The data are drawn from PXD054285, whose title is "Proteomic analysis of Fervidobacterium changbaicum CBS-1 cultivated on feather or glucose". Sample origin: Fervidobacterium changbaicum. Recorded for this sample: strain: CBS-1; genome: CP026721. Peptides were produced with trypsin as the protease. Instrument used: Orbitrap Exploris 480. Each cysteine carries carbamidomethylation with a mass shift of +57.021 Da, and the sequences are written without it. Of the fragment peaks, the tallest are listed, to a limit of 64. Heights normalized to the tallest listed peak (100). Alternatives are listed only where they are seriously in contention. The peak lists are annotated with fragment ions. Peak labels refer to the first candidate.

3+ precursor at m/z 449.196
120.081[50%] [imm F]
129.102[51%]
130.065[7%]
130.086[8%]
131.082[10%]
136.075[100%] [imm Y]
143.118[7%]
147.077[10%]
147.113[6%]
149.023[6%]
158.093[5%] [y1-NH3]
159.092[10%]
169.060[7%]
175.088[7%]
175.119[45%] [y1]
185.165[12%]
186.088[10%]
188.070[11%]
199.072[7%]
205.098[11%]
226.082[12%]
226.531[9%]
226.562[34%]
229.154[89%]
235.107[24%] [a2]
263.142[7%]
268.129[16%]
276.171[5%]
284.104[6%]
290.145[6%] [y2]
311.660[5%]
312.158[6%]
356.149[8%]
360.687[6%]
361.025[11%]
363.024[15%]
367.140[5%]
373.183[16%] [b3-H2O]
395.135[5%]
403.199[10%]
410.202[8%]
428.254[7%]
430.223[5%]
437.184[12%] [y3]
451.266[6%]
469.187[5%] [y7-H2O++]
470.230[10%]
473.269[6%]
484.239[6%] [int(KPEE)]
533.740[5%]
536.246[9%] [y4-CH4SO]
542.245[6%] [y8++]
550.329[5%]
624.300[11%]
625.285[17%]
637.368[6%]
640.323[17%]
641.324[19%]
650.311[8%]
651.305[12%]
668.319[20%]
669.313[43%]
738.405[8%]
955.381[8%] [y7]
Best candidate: DFKPEEYM(ox)DR
ID confidence: confident
Explained intensity: 31% | Bond coverage: 5 of 9 | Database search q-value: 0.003 | From protein: 3-oxoacyl-[acyl-carrier-protein] synthase 2 (fabF, A0ABX5QQF9) | Observed mass: 1344.566 Da | Stretches of unproven order: D1-F2, P4-Y7